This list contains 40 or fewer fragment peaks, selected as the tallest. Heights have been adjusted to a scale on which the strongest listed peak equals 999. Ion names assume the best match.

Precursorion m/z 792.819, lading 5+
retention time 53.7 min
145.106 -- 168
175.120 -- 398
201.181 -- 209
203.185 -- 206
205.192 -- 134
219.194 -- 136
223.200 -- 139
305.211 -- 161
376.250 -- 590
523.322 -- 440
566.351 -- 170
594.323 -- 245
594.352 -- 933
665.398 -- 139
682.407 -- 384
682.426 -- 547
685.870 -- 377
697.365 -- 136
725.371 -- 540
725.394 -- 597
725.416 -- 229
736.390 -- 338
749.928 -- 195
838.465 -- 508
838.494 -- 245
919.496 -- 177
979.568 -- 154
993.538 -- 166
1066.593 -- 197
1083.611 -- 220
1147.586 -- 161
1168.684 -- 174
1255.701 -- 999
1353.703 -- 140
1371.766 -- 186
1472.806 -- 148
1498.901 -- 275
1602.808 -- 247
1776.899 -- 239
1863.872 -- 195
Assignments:
175.120  y1 +R
682.426  y6
1168.684  y11
1255.701  y12 +S
376.250  b1 +[iTRAQ8plex]-A
523.322  b2 +F
594.352  b3 +A
725.394  b4 +M
838.494  b5 +I
1066.593  b7 +ID
1498.901  b8 +K[iTRAQ8plex]
665.398  y6-NH3
979.568  y9-NH3
566.351  a3
305.211  tag ion
Peptide: [iTRAQ8plex]-AFAMIIDK[iTRAQ8plex]LEEDISSSMTNSTAASRPPVTLR
P(correct): 0.90
Modifications: an iTRAQ 8-plex tag on the N-terminus and an iTRAQ 8-plex tag on K8 | Formula: C157[13C]14H287N45[15N]2O55S2 | Monoisotopic mass: 3959.0957 Da | Protein: K Homology domain-containing protein (PCBP2, A0ABI8A4I4) | Location: 71-101 | Organism: Felis catus | Observed mass: 3959.059 Da

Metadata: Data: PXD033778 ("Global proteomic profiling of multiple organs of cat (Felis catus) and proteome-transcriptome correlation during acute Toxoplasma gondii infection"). Derived from Felis catus. Recorded for this sample: time: 7 days post-infection. Protease for the digest: trypsin. The spectra were recorded on TripleTOF 5600.